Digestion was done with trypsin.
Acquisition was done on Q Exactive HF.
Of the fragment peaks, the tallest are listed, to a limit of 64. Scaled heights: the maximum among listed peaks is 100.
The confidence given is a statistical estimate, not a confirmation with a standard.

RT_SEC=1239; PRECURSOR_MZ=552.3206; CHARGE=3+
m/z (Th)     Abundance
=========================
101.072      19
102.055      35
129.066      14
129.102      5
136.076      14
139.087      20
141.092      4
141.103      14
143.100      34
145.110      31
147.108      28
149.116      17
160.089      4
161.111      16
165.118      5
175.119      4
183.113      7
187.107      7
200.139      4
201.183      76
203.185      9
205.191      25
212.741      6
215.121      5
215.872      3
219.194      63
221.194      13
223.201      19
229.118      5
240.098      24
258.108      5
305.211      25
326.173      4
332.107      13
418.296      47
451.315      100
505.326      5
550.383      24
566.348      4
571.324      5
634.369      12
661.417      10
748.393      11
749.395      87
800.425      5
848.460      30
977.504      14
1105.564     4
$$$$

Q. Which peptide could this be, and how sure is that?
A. {"[+304.2054]-LSEDVEQVK[+304.2054]": 0.99}

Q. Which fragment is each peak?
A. [(451.315, "y1"), (749.395, "b4"), (418.296, "b1"), (102.055, "immonium E"), (848.460, "b5"), (305.211, "cleaved tag"), (550.383, "y2"), (101.072, "immonium Q"), (977.504, "b6"), (332.107, "internal SED"), (634.369, "b3"), (661.417, "y3-NH3"), (505.326, "b2"), (1105.564, "b7")]

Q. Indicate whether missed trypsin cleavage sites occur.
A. No missed sites.

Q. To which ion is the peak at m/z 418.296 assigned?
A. The peak at m/z 418.296 belongs to b1, i.e. the first residue (L), charge 1+.

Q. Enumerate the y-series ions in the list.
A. y1 and y2.

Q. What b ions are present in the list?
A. b1, b2, b3, b4, b5, b6 and b7.